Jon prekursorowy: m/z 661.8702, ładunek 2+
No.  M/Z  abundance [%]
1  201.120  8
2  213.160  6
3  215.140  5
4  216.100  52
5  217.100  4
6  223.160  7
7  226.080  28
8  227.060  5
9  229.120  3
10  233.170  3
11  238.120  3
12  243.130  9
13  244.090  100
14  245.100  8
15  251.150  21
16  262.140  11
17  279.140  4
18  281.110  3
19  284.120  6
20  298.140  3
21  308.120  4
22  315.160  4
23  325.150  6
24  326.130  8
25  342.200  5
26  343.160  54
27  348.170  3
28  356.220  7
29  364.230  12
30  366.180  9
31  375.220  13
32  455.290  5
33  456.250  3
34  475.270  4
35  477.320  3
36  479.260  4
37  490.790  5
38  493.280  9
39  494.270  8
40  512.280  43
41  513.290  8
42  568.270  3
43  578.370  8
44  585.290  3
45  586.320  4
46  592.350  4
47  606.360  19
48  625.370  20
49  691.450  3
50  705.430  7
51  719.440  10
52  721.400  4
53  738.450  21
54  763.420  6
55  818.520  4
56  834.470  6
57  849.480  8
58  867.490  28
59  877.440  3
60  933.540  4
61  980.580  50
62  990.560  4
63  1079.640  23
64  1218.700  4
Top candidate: NEVLELLHLDK
Confidence: confident
Calculated monoisotopic mass: 1321.7242 Da | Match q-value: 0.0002 | Neutral mass: 1321.726 Da | Termini: one end was not made by the enzyme | Stretches of unproven order: N1-E2, D10-K11
Peaks accounted for: 213.160 (internal VL); 216.100 (a2); 226.080 (b2-18); 244.090 (b2); 251.150 (internal LH); 262.140 (y2); 315.160 (a3); 325.150 (b3-18); 326.130 (b3-17); 342.200 (internal EVL); 343.160 (b3); 364.230 (internal LLH); 375.220 (y3); 456.250 (b4); 477.320 (internal LLHL); 479.260 (internal LHLD); 490.790 (y8(2+)); 494.270 (y4-18); 512.280 (y4); 568.270 (b5-17); 585.290 (b5); 625.370 (y5); 738.450 (y6); 849.480 (y7-18); 867.490 (y7); 980.580 (y8); 1079.640 (y9)

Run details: Source species: Rattus norvegicus. The protease here was trypsin. Spectra were acquired on Q Exactive HF-X.